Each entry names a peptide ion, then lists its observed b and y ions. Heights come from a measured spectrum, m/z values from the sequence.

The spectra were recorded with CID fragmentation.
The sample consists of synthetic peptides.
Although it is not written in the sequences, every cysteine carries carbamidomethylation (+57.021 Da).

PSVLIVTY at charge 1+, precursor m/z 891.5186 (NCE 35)
609.397 ... 100 "b(6)"
510.329 ... 77 "b(5)"
710.445 ... 71 "b(7)"
397.245 ... 37 "b(4)"
284.160 ... 9 "b(3)"
608.365 ... 3 "y(5)"
283.129 ... 2 "y(2)"
495.281 ... 2 "y(4)"
707.434 ... 2 "y(6)"

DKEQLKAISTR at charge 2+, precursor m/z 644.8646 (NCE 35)
587.351 ... 100 "y(10)++"
547.320 ... 30 "y(5)"
675.415 ... 25 "y(6)"
523.304 ... 19 "y(9)++"
788.499 ... 18 "y(7)"
916.557 ... 17 "y(8)"
614.314 ... 14 "b(5)"
742.409 ... 11 "b(6)"
1045.600 ... 11 "y(9)"
363.199 ... 10 "y(3)"
476.283 ... 10 "y(4)"
338.211 ... 6 "y(6)++"
926.531 ... 6 "b(8)"
373.172 ... 5 "b(3)"
813.446 ... 4 "b(7)"
1114.610 ... 4 "b(10)"
244.129 ... 3 "b(2)"
501.230 ... 3 "b(4)"
557.809 ... 3 "b(10)++"
276.167 ... 2 "y(2)"
458.782 ... 2 "y(8)++"
274.164 ... 1 "y(5)++"

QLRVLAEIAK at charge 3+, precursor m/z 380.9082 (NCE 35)
531.314 ... 100 "y(5)"
460.277 ... 50 "y(4)"
331.234 ... 33 "y(3)"
450.287 ... 33 "y(8)++"
266.160 ... 17 "y(5)++"
497.806 ... 17 "b(9)++"

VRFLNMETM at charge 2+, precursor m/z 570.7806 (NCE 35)
890.455 ... 100 "b(7)"
496.255 ... 72 "b(8)++"
991.503 ... 62 "b(8)"
251.106 ... 53 "y(2)"
511.189 ... 34 "y(4)"
761.413 ... 34 "b(6)"
516.329 ... 28 "b(4)"
630.372 ... 28 "b(5)"
885.384 ... 25 "y(7)"
625.232 ... 16 "y(5)"
256.177 ... 12 "b(2)"
380.149 ... 9 "y(3)"
445.731 ... 6 "b(7)++"
521.246 ... 3 "y(8)++"

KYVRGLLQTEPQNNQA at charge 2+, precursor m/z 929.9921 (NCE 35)
1188.674 ... 100 "b(10)"
671.311 ... 61 "y(6)"
885.468 ... 30 "b(15)++"
830.525 ... 24 "b(7)"
958.583 ... 17 "b(8)"
821.439 ... 10 "b(14)++"
1059.631 ... 10 "b(9)"
717.441 ... 8 "b(6)"
764.418 ... 6 "b(13)++"
1413.785 ... 6 "b(12)"
547.335 ... 5 "b(4)"
901.401 ... 5 "y(8)"
530.319 ... 4 "b(9)++"
800.353 ... 4 "y(7)"
1029.460 ... 4 "y(9)"
865.945 ... 3 "y(15)++"
1142.544 ... 3 "y(10)"
1527.828 ... 3 "b(13)"
446.199 ... 2 "y(4)"
784.413 ... 2 "y(14)++"
1285.726 ... 2 "b(11)"
1312.649 ... 2 "y(12)"
1468.750 ... 2 "y(13)"
707.396 ... 1 "b(12)++"
1567.819 ... 1 "y(14)"
1641.871 ... 1 "b(14)"

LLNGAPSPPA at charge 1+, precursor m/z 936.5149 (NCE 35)
468.245 ... 100 "y(5)"
284.160 ... 48 "y(3)"
653.362 ... 38 "b(7)"
469.277 ... 14 "b(5)"
710.347 ... 13 "y(8)"
539.282 ... 8 "y(6)"
596.304 ... 4 "y(7)"
566.330 ... 3 "b(6)"
371.193 ... 2 "y(4)"
750.414 ... 2 "b(8)"
847.467 ... 2 "b(9)"

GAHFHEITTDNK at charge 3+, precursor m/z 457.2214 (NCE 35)
555.254 ... 100 "b(10)++"
261.156 ... 38 "y(2)"
578.278 ... 29 "y(5)"
396.693 ... 24 "b(7)++"
340.151 ... 14 "b(6)++"
447.217 ... 13 "b(8)++"
621.299 ... 10 "y(10)++"
477.230 ... 8 "y(4)"
550.252 ... 7 "b(5)"
552.770 ... 7 "y(9)++"
679.295 ... 7 "b(6)"
691.362 ... 7 "y(6)"
792.379 ... 6 "b(7)"
612.276 ... 5 "b(11)++"
275.630 ... 4 "b(5)++"
266.125 ... 3 "b(3)"
376.183 ... 3 "y(3)"
289.643 ... 2 "y(5)++"
479.235 ... 2 "y(8)++"
820.405 ... 2 "y(7)"
147.113 ... 1 "y(1)"
346.185 ... 1 "y(6)++"

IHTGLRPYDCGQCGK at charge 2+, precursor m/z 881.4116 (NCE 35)
1053.548 ... 100 "b(9)"
709.276 ... 98 "y(6)"
756.340 ... 33 "y(13)++"
1084.419 ... 30 "y(9)"
678.405 ... 25 "b(6)"
808.359 ... 20 "b(14)++"
364.165 ... 18 "y(3)"
824.303 ... 15 "y(7)"
1398.658 ... 15 "b(12)"
779.848 ... 12 "b(13)++"
938.521 ... 9 "b(8)"
1410.625 ... 9 "y(12)"
1511.673 ... 9 "y(13)"
549.245 ... 7 "y(5)"
775.457 ... 7 "b(7)"
635.803 ... 5 "b(11)++"
677.306 ... 5 "y(11)++"
699.833 ... 5 "b(12)++"
1213.578 ... 5 "b(10)"
1270.600 ... 5 "b(11)"
251.150 ... 4 "b(2)"
705.816 ... 4 "y(12)++"
1240.520 ... 4 "y(10)"
492.223 ... 3 "y(4)"
522.303 ... 3 "b(5)"
352.198 ... 2 "b(3)"
494.187 ... 2 "y(8)++"
607.293 ... 2 "b(10)++"
1558.689 ... 2 "b(13)"
409.219 ... 1 "b(4)"
620.763 ... 1 "y(10)++"

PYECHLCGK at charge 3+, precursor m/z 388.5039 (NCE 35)
533.726 ... 100 "y(8)++"
364.165 ... 34 "y(3)"
477.249 ... 29 "y(4)"
452.194 ... 27 "y(7)++"
344.131 ... 18 "b(5)++"
261.123 ... 13 "b(2)"
307.658 ... 7 "y(5)++"
687.255 ... 7 "b(5)"
774.339 ... 7 "y(6)"
480.689 ... 6 "b(7)++"
509.199 ... 6 "b(8)++"
614.308 ... 5 "y(5)"
204.134 ... 4 "y(2)"
147.113 ... 3 "y(1)"
400.673 ... 3 "b(6)++"
550.197 ... 3 "b(4)"
239.128 ... 2 "y(4)++"
800.340 ... 2 "b(6)"

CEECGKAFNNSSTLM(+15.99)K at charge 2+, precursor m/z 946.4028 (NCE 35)
1128.535 ... 100 "y(10)"
1057.498 ... 62 "y(9)"
910.430 ... 60 "y(8)"
801.866 ... 36 "y(14)++"
835.307 ... 36 "b(7)"
982.376 ... 32 "b(8)"
737.345 ... 30 "y(13)++"
764.270 ... 28 "b(6)"
1313.652 ... 26 "y(12)"
682.344 ... 21 "y(6)"
1473.682 ... 21 "y(13)"
419.123 ... 19 "b(3)"
1598.657 ... 19 "b(14)"
873.350 ... 15 "b(15)++"
1297.494 ... 15 "b(11)"
579.154 ... 13 "b(4)"
595.312 ... 13 "y(5)"
796.387 ... 13 "y(7)"
799.832 ... 13 "b(14)++"
1210.462 ... 13 "b(10)"
508.280 ... 11 "y(4)"
1256.630 ... 11 "y(11)"
1384.526 ... 11 "b(12)"
1485.573 ... 11 "b(13)"
294.148 ... 9 "y(2)"
407.232 ... 9 "y(3)"
636.175 ... 9 "b(5)"
1096.419 ... 9 "b(9)"
290.081 ... 8 "b(2)"
657.330 ... 6 "y(12)++"
564.771 ... 4 "y(10)++"
628.819 ... 4 "y(11)++"
529.253 ... 2 "y(9)++"
692.766 ... 2 "b(12)++"
743.290 ... 2 "b(13)++"
1745.693 ... 2 "b(15)"

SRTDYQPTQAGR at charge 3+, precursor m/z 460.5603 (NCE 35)
376.172 ... 100 "b(6)++"
629.337 ... 53 "y(6)"
315.172 ... 48 "y(6)++"
751.337 ... 36 "b(6)"
623.278 ... 18 "b(5)"
312.143 ... 7 "b(5)++"
431.236 ... 7 "y(4)"
475.222 ... 7 "b(8)++"
303.178 ... 5 "y(3)"
460.215 ... 4 "b(4)"
539.252 ... 4 "b(9)++"
232.140 ... 2 "y(2)"
244.140 ... 2 "b(2)"
379.201 ... 2 "y(7)++"
424.698 ... 2 "b(7)++"
532.284 ... 2 "y(5)"
574.770 ... 2 "b(10)++"
345.188 ... 1 "b(3)"